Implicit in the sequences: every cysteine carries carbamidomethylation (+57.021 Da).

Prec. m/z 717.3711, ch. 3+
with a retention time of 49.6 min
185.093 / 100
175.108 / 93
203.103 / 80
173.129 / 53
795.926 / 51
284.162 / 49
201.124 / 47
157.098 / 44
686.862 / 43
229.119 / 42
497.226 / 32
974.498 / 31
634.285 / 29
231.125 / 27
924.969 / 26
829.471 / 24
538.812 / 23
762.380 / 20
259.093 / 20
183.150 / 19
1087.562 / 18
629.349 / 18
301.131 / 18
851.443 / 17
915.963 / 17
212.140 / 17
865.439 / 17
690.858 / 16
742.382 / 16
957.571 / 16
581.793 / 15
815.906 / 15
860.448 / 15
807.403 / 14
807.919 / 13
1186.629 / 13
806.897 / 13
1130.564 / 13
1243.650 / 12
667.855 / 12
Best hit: TTVEEPIHIRPDKHYN(+0.98)SI (confidence 95%)
Mods: deamidation on N16
Calculated monoisotopic mass: 2149.0804 Da
Intensity explained: 63%
Bond coverage: 10 of 17
Protein: Nitrite oxidoreductase subunit B (narH, Q1PZD5)
Position in protein: 393-410
Residues the ladder does not order: P6-I7, R10-D12, Y15-I18
Identified fragments:
m/z 185.09: b2-H2O
m/z 175.11: a2
m/z 203.10: b2
m/z 795.93: y13^2
m/z 284.16: b3-H2O
m/z 201.12: y2-H2O
m/z 229.12: int VE
m/z 497.23: y4
m/z 974.50: y16^2
m/z 634.29: y5
m/z 924.97: y15^2
m/z 762.38: y6
m/z 259.09: int EE
m/z 301.13: int HY
m/z 851.44: y14-H2O^2
m/z 915.96: y15-H2O^2
m/z 690.86: y11^2
m/z 860.45: y14^2
m/z 1130.56: y9
m/z 1243.65: y10

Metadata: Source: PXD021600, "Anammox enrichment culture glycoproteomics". Species listed for the study: Candidatus Kuenenia stuttgartensis and Candidatus Brocadia sapporoensis. Sample conditions: material: enrichment culture biomass. Digestion was done with trypsin. Acquired on Q Exactive with HCD.